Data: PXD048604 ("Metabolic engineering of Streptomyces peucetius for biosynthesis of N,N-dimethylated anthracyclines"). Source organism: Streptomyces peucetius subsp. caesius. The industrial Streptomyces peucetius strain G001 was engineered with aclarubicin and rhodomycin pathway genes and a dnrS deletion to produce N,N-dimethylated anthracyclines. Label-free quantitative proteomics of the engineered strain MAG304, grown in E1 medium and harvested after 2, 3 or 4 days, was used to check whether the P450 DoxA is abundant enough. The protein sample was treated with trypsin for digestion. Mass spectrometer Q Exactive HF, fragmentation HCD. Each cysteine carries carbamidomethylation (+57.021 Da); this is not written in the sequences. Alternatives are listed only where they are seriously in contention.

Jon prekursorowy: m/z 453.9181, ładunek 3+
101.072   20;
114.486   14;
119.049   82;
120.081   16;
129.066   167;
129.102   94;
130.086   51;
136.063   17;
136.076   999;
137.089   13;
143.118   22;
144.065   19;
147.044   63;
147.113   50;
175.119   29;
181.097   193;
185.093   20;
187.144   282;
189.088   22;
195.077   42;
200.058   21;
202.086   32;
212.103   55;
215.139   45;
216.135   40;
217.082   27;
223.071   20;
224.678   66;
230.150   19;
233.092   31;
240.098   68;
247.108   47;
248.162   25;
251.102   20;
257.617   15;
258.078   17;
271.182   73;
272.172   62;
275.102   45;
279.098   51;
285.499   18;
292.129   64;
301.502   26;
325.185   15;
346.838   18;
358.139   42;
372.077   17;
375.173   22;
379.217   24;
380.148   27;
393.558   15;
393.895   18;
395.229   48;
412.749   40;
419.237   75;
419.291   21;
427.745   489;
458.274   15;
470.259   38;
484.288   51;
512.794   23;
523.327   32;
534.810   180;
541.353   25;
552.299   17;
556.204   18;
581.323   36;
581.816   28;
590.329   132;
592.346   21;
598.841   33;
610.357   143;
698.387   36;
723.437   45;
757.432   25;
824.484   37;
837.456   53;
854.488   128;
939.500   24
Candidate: YQTIPSELRPR - secure
Modifications: none; Mass error: +1.3 ppm; Share of listed intensity explained: 57%; Bond coverage: 8 of 10; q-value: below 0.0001; Source protein: 2,3-bisphosphoglycerate-dependent phosphoglycerate mutase (gpmA, A0ABY6I7I8); Protein positions: 142-152; Precursor neutral mass: 1358.732 Da
Fragment annotation:
Y immonium 136.076
y_7++ 427.745
TI-CO internal 187.144
y_9++ 534.810
y_10-NH3++ 590.329
y_7+ 854.488
y_7-NH3++ 419.237
y_4++ 271.182
b_2+ 292.129
y_2+ 272.172
y_7-NH3+ 837.456
y_8++ 484.288
b_2-NH3+ 275.102
TI internal 215.139
y_10++ 598.841
y_1+ 175.119
SE internal 217.082
y_4+ 541.353
y_6+ 757.432
y_6++ 379.217
SE-CO internal 189.088
Q immonium 101.072
PS internal 185.093
Probable second peptide in the scan: EQYDTLSKFTK, 3+, precursor 453.90. Ions: y_1+ 147.113, y_2+ 248.162, y_3+ 395.229, y_4+ 523.327, y_5+ 610.357, y_6+ 723.437, y_7+ 824.484